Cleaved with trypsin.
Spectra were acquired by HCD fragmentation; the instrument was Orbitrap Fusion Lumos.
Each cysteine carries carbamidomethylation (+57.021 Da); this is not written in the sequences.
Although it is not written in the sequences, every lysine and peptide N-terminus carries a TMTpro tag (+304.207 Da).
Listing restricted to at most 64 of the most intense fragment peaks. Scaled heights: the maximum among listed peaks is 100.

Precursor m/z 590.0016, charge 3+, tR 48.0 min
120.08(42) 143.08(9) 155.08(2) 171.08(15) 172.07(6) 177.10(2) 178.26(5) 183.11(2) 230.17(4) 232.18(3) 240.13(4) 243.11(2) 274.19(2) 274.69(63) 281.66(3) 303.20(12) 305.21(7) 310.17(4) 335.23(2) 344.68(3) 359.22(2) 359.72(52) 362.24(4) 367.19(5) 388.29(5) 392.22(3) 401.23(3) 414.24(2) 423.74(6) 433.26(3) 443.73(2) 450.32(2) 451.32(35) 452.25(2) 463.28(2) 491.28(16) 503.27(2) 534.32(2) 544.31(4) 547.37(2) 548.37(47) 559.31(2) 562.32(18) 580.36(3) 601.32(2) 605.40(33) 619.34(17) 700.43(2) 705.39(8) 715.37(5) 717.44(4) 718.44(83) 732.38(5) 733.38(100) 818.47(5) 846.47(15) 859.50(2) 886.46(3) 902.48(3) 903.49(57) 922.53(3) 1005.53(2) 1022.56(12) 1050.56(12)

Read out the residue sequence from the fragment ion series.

The neutral mass is 1766.983 Da for the 3+ precursor at m/z 590.0016.

y series, read from the C-terminus, beginning at water plus a proton (19.018):
y1 451.32: +432.30 = K(+304.21)
y2 548.37: +97.05 = P
y3 605.40: +57.03 = G
y4 718.44: +113.04 = P(+15.99)
y6 922.53: +204.09 = possibly F + G (order not shown)
From the end of the y ladder to the whole peptide (MH+): 845.46 = an unassigned stretch

From the N-terminus, the b series, with one proton (1.007) as its origin:
b1 362.24: +361.23 = G with the terminal +304.21
b2 491.28: +129.04 = E
b3 562.32: +71.04 = A
b4 619.34: +57.02 = G
b5 733.38: +114.04 = N
b6 846.47: +113.09 = L/I
b7 903.49: +57.02 = G
b8 1050.56: +147.07 = F

The matching peptide is GEAGNIGFP[+15.9949]GPK; 1766.981 Da is its calculated mass. The ladders do not distinguish L from I.

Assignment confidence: 90%
Identified fragments: 120.08 [Imm-F] | 143.08 [int(P[+15.9949]G-CO)] | 155.08 [int(GP)] | 171.08 [int(P[+15.9949]G)] | 172.07 [int(GN)] | 243.11 [int(AGN)] | 274.69 [y2²⁺] | 303.20 [y3²⁺] | 305.21 [intact tag] | 359.72 [y4²⁺] | 362.24 [b1] | 433.26 [y5²⁺] | 451.32 [y1] | 463.28 [a2] | 491.28 [b2] | 534.32 [a3] | 544.31 [b3-H2O] | 548.37 [y2] | 562.32 [b3] | 601.32 [b4-H2O] | 605.40 [y3] | 619.34 [b4] | 700.43 [y4-H2O] | 705.39 [a5] | 715.37 [b5-H2O] | 718.44 [y4] | 733.38 [b5] | 818.47 [a6] | 846.47 [b6] | 886.46 [b7-NH3] | 903.49 [b7] | 922.53 [y6] | 1022.56 [a8] | 1050.56 [b8]